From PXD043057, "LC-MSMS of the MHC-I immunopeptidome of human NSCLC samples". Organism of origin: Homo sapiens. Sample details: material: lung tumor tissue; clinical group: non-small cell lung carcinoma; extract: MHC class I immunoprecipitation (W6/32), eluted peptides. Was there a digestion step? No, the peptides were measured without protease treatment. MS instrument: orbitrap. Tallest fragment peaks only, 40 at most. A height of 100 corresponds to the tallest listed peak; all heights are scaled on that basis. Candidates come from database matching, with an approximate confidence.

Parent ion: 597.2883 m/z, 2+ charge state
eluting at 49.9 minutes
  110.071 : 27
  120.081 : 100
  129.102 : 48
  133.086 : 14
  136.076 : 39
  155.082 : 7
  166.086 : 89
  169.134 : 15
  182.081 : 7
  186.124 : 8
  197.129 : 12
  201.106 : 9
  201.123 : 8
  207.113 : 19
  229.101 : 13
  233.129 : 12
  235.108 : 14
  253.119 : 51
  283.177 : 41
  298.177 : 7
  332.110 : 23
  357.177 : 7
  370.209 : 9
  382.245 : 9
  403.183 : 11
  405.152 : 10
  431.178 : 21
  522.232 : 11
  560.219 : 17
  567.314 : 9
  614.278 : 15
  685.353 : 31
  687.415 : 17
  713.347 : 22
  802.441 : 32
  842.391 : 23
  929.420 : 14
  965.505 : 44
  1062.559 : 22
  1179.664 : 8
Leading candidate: VPGKPMCVESF
Match probability: 0.98
Chemical formula: C53H84N12O15S2; Calculated monoisotopic mass: 1192.5621 Da; Mass error: -0.0 ppm; Cleavages seen: 5 of 10; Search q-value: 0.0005; Measured neutral mass: 1192.562 Da
Fragment annotation: F immonium 120.08, y1 166.09, a2 169.13, b2 197.13, y2-18 235.11, y2 253.12, int(PGK) 283.18, int(PMC) 332.11, b7^2 357.18, b4 382.25, int(PMCV) 431.18, int(PMCVE) 560.22, int(PGKPMC) 614.28, a7 685.35, b7 713.35
Apparently also in the isolation window: MPYDSNRVVL (2+, m/z 597.30): b2 229.10, y6 687.42, y7 802.44, y8 965.51, y9 1062.56